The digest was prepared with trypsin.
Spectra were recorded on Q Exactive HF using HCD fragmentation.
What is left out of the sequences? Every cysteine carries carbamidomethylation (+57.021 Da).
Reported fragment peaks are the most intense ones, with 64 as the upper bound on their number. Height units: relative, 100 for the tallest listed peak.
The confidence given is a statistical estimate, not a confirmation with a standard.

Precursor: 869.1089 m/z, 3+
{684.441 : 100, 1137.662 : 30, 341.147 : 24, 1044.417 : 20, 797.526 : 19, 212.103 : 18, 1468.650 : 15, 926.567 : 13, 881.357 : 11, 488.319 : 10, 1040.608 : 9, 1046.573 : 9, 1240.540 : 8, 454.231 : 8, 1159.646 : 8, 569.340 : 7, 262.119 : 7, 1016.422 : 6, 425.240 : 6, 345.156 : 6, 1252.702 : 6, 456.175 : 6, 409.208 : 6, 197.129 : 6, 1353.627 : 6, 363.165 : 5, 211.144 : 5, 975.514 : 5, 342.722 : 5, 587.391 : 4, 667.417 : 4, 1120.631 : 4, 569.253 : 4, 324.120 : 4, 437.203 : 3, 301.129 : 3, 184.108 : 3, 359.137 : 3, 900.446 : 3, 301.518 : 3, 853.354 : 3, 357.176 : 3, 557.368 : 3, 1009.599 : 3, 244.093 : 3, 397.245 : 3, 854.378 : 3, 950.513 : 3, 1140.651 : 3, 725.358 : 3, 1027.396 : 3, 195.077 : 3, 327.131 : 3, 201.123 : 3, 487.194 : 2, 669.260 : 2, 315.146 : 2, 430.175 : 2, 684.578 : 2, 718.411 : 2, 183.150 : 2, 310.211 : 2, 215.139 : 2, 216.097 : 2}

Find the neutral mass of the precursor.
The neutral mass is 2604.305 Da, from (m/z − 1.00728) × 3.

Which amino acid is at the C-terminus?
Arginine, i.e. R.

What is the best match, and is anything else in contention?
DGWQQEHYPVLDPNELPVSLLR
Estimated confidence: confident, 99%
Other contenders: none found

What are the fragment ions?
  488.319 y4
  587.391 y5
  684.441 y6
  342.722 y6²⁺
  797.526 y7
  926.567 y8
  1040.608 y9
  1137.662 y10
  569.340 y10²⁺
  1252.702 y11
  359.137 b3
  487.194 b4
  881.357 b7
  1044.417 b8
  1240.540 b10
  1353.627 b11
  1468.650 b12
  667.417 y6-NH3
  1120.631 y10-NH3
  1027.396 b8-NH3
  1016.422 a8
  183.150 internal-LP-CO
  184.108 internal-PN-CO
  197.129 internal-PV
  201.123 internal-SL
  211.144 internal-LP
  212.103 internal-PN
  216.097 internal-NE-CO
  244.093 internal-NE
  301.129 internal-HY
  310.211 internal-PVL
  315.146 internal-WQ
  327.131 internal-DPN
  341.147 internal-PNE
  357.176 internal-NEL
  397.245 internal-LPVS
  425.240 internal-PVLD
  430.175 internal-EHY
  454.231 internal-PNEL
  456.175 internal-DPNE

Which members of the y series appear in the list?
y4, y5, y6, y7, y8, y9, y10 and y11.

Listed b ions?
b3, b4, b7, b8, b10, b11 and b12.

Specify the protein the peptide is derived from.
glycogen phosphorylase (glgP, A0ABY6IBX1), residues 171 to 192.